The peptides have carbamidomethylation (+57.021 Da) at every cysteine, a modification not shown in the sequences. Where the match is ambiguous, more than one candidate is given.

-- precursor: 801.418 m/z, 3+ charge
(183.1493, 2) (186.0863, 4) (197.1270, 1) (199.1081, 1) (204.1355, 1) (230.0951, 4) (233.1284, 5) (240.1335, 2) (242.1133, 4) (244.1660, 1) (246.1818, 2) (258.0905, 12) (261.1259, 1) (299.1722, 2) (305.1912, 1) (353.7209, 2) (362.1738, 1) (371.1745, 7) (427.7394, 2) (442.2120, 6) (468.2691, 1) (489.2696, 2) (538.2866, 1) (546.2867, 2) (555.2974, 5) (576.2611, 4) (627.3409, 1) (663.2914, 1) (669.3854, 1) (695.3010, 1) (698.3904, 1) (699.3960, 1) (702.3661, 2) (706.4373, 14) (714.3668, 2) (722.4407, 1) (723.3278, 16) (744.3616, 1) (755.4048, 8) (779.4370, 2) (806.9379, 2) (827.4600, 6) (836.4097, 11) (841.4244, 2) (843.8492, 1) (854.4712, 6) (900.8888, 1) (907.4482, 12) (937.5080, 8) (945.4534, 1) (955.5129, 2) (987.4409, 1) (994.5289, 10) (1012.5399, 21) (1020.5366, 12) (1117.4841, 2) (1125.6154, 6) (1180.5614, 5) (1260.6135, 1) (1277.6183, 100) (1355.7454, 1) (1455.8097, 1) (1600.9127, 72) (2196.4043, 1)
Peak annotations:
y11	1277.6183
b11	1012.5399
y6	723.3278
y8	907.4482
internal-PC	258.0905
y9	1020.5366
y7	836.4097
b11-H2O	994.5289
b10-H2O	937.5080
b8	755.4048
internal-IPC	371.1745
b12	1125.6154
internal-PCLA	442.2120
b9	854.4712
y10	1180.5614
internal-PCLAI	555.2974
internal-PC-CO	230.0951
y5	576.2611
b2	186.0863
b3	299.1722
internal-PCLAIF	702.3661
b10	955.5129
b9(2+)	427.7394
y2	204.1355
y6(2+)	362.1738
b7	698.3904
b6	627.3409
Peptide: NALKAEAGVTGIPCLAIFNEEGK (confidence 0.99)
PTMs: only the fixed ones; Calculated monoisotopic mass: 2401.2311 Da; Matched intensity: 65%; Bond coverage: 16 of 22; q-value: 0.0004; Protein match: Thioredoxin domain-containing protein (NEMVEDRAFT_v1g246117, A7SM08); Location: 109-131

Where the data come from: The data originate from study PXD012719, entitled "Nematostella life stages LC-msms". The biological source of the sample is Nematostella vectensis. Enzyme: trypsin. MS used: Q Exactive. Processing: isotope clusters collapsed and converted to charge 1; other peaks left as measured.